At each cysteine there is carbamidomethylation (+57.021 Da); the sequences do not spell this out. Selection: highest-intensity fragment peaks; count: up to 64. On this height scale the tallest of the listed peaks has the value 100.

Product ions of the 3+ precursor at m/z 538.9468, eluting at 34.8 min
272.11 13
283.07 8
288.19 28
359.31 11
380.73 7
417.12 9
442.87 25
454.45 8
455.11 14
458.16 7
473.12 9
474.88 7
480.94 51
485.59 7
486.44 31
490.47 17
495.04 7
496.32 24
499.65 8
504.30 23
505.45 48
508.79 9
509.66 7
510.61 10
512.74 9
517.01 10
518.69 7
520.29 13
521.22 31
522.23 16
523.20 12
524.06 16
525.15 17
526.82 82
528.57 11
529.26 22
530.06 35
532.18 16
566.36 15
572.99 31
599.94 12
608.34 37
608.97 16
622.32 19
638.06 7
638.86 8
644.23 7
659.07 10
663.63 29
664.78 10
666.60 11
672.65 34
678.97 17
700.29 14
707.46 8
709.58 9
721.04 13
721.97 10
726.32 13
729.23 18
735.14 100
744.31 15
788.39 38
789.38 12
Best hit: TGLQAHVWRPGAGHQ
Posterior probability: 99%
Other possibilities: none
Calculated mass: 1613.8175 Da
Precursor error: +0.7 ppm
Explained intensity: 32%
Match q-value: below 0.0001
Protein match: Synaptopodin 2-like protein (Synpo2l, Q8BWB1)
Protein positions: 961-975
Observed mass: 1613.819 Da
Stretches of unproven order: Q4-A5, W8-R9, P10-A12
Peak identities: b3+ at 272.11 | y13+++ at 486.44 | y9++ at 504.30 | y14+++ at 505.45 | y6+ at 566.36 | y10++ at 572.99 | b6+ or y11++ at 608.34 | b12++ at 638.06 | b13++ at 666.60 | y12++ at 672.65 | b7+ at 707.46 | y13++ at 729.23 | b14++ at 735.14

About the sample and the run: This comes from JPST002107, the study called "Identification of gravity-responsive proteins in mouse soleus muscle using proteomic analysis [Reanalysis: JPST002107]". organism=Mus musculus. Proteomic study of mouse soleus muscle under altered gravity (spaceflight, hypergravity and hindlimb unloading) to find gravity-responsive proteins linked to muscle and bone loss. Muscles from male C57BL/6J mice were analysed against matched controls, and soluble and insoluble protein fractions appear to have been measured separately. Soleus muscle proteins, apparently split into soluble and insoluble fractions, tryptic digestion, LC-MS/MS data-dependent acquisition on LTQ Orbitrap Elite; Mascot search against UniProt, 1% FDR; label-free quantification in Progenesis. The sample: strain: C57BL/6J; material: soleus muscle; treatment: hypergravity. Enzyme: trypsin. Instrument = LTQ Orbitrap Elite. Fragment tolerance: 0.5 m/z.